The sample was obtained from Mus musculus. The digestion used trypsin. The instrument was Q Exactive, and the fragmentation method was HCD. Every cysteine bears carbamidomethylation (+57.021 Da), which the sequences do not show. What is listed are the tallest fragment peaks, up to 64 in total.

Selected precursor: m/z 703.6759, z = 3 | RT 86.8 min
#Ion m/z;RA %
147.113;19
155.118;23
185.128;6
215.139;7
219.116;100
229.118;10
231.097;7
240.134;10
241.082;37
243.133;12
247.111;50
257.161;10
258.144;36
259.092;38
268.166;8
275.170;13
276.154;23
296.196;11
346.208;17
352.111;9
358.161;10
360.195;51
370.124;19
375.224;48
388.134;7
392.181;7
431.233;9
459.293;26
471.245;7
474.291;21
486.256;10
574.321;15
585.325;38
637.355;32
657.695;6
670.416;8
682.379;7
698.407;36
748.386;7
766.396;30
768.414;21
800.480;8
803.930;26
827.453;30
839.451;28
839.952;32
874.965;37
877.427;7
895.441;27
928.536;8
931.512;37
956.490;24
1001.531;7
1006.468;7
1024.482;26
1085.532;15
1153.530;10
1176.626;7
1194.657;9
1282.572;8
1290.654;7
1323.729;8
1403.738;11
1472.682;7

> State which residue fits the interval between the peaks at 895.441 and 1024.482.
The gap comes to 129.041. The residue that fits is glutamate (E), residue mass 129.043.

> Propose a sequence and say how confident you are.
KVEEVLEEEEEEYVVEK [secure, 99%]

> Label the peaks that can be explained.
| m/z | ion |
|---|---|
| 147.11 | y1 |
| 258.14 | y2-H2O |
| 276.15 | y2 |
| 358.16 | int. VEE |
| 370.12 | int. EEE-H2O |
| 375.22 | y3 |
| 388.13 | int. EEE |
| 392.18 | int. EYV |
| 471.25 | int. EEVL |
| 474.29 | y4 |
| 486.26 | b4 |
| 585.33 | b5 |
| 637.36 | y5 |
| 670.42 | a6 |
| 698.41 | b6 |
| 748.39 | y6-H2O |
| 766.40 | y6 |
| 827.45 | b7 |
| 877.43 | y7-H2O |
| 895.44 | y7 |
| 956.49 | b8 |
| 1006.47 | y8-H2O |
| 1024.48 | y8 |
| 1085.53 | b9 |
| 1153.53 | y9 |
| 1282.57 | y10 |
| 1472.68 | b12 |
Probably mixed in: M(ox)VLAAAGGVEHQQLLDLAQK (3+, m/z 703.38): b2 247.11, y2 275.17, y3 346.21, b3 360.20, b4 431.23, y4 459.29, y5 574.32